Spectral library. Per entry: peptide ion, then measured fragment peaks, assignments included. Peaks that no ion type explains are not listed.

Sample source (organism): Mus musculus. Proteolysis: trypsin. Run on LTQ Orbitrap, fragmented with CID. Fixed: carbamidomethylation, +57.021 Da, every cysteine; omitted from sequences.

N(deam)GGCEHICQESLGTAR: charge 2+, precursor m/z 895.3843
[347.2039,2] (y3)
[387.1985,1] (y4-NH3)
[404.2255,16] (y4)
[517.3093,8] (y5)
[586.3303,2] (y6-H2O)
[604.3412,34] (y6)
[628.2141,1] (a6)
[636.3113,12] (y11(2+))
[638.1986,8] (b6-H2O)
[639.1835,5] (b6-NH3)
[656.2090,17] (b6)
[691.8278,1] (y12-H2O(2+))
[700.8328,2] (y12(2+))
[715.3727,2] (y7-H2O)
[733.3837,13] (y7)
[741.2979,2] (a7)
[751.2827,10] (b7-H2O)
[752.2643,4] (b7-NH3)
[769.2928,32] (b7)
[780.8467,2] (y13(2+))
[781.3493,3] (y13(2+) M+1)
[809.3577,5] (y14(2+))
[828.8641,6] (y15-H2O(2+))
[829.3645,8] (y15-H2O(2+) M+1)
[837.8680,100] (y15(2+))
[843.4316,2] (y8-H2O)
[844.4127,2] (y8-NH3)
[861.4421,12] (y8)
[886.3758,12] (parent-H2O(2+))
[911.3120,1] (b8-H2O)
[929.3222,6] (b8)
[1003.4612,3] (y9-H2O)
[1004.4433,11] (y9-NH3)
[1021.4712,59] (y9)
[1039.3698,1] (b9-H2O)
[1057.3799,5] (b9)
[1134.5551,32] (y10)
[1168.4127,3] (b10-H2O)
[1169.3960,2] (b10-NH3)
[1186.4232,11] (b10)
[1255.4452,2] (b11-H2O)
[1271.6134,16] (y11)
[1273.4578,2] (b11)
[1368.5286,4] (b12-H2O)
[1386.5375,6] (b12)
[1400.6555,3] (y12)
[1443.5592,1] (b13)
[1444.5598,1] (b13 M+1)
[1544.6019,1] (b14)
[1597.6306,2] (b15-H2O)
[1615.6420,3] (b15)
How sure: 0.99